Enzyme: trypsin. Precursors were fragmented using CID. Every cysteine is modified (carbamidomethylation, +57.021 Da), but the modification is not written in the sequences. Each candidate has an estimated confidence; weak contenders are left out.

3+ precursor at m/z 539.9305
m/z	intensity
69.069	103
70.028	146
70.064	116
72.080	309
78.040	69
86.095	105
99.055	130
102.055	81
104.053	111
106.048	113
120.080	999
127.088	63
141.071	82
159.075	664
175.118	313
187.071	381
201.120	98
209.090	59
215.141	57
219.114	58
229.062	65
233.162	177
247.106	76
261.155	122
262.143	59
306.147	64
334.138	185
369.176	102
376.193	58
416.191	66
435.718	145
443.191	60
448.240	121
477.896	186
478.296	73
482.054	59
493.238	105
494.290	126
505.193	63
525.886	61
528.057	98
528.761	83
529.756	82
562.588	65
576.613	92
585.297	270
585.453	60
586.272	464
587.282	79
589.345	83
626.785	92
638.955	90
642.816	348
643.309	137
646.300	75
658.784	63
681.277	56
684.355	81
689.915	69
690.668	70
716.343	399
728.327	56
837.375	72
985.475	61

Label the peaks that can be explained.
- y1+, 175.12
- y3+, 448.24
- y4+, 585.30
- y5+, 684.36
- y6++, 435.72
- y7+, 985.48
- y7++, 493.24
- y8++, 528.76
- y9++, 586.27
- y10++, 642.82
- y11++, 716.34
- y11+++, 477.90
- b2+, 187.07
- b3+, 334.14
- a2+, 159.08
- a3+, 306.15
- AF internal, 219.11
- imm V, 72.08
- imm L/I, 86.10
- imm F, 120.08

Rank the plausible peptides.
DAFLDADWVHCIR
Match probability: 90%